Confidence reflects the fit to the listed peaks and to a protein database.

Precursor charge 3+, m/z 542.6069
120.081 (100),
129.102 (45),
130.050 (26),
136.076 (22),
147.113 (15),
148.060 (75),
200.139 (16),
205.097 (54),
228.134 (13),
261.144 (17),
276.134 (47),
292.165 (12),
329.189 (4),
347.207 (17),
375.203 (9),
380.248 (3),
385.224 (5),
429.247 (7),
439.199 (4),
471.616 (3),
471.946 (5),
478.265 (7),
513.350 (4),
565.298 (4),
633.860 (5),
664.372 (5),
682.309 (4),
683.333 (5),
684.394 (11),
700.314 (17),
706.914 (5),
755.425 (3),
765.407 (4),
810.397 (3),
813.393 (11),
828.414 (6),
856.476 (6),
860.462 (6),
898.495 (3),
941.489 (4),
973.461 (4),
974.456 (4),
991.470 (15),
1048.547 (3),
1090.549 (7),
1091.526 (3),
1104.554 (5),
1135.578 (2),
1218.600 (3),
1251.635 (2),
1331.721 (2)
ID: FGAVYKPKEDTELE
How sure: 0.90
Not ruled out: none
Mass error: +0.3 ppm
Intensity explained: 62%
Cleavages seen: 6 of 13
Taxon: Mus musculus
Order taken from the database: F1-G2, Y5-D10, T11-E12
Labelled peaks: y1 148.060 | y2 261.144 | b2 205.097 | b3 276.134 | b4 375.203 | b10 1135.578 | b12^2 683.333 | y1-18 130.050 | a4 347.207 | GAV internal 228.134 | YK internal 292.165 | PKEDTE internal 700.314 | imm(F) 120.081 | imm(Y) 136.076

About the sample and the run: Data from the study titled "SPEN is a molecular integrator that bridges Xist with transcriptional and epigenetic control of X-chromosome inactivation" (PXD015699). The sample was obtained from Mus musculus. Experimental condition: material: nuclear extract; extract: GFP-trap immunoprecipitate. Cleaved with trypsin. Mass spectrometer: Q Exactive HF-X. Fragmentation method: HCD.